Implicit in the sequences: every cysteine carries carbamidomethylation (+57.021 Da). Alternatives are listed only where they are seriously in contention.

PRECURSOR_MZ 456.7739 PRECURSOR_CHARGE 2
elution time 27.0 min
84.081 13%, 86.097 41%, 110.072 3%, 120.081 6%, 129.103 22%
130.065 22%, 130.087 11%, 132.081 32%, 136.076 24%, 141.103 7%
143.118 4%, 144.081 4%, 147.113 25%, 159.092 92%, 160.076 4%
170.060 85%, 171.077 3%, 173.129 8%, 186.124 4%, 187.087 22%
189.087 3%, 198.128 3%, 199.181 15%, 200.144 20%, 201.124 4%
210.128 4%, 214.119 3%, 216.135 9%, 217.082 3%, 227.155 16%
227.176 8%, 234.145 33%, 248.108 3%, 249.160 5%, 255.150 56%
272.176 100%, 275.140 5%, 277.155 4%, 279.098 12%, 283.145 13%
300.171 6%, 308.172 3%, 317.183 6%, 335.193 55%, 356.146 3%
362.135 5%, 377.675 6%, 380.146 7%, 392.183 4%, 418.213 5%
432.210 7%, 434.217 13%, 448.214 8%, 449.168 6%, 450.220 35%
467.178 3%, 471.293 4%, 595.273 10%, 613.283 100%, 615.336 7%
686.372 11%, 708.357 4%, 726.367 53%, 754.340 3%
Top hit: LLAPEEIK, probability 25%
Annotated peaks: 86.10 = imm(L/I), 147.11 = y1, 129.10 = y1-18, 199.18 = a2, 84.08 = imm(K-17), 130.09 = y1-17, 686.37 = y6, 227.18 = b2, 615.34 = y5, 308.17 = y5^2

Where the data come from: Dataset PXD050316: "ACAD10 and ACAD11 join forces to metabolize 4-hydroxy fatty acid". Sample: Homo sapiens. HA/SBP-tagged ACAD10 affinity-purified from HepG2 lysate with anti-HA or streptavidin beads; S-Trap digestion with trypsin/LysC; nano-LC reversed-phase C18 gradient; Orbitrap Fusion Lumos DDA with HCD, Orbitrap MS1/MS2; Proteome Discoverer Sequest search. Sample details: material: cell lysate affinity pull-down; extract: anti-HA pull-down. Digested with trypsin. Instrument = Orbitrap Fusion Lumos; fragmentation = HCD.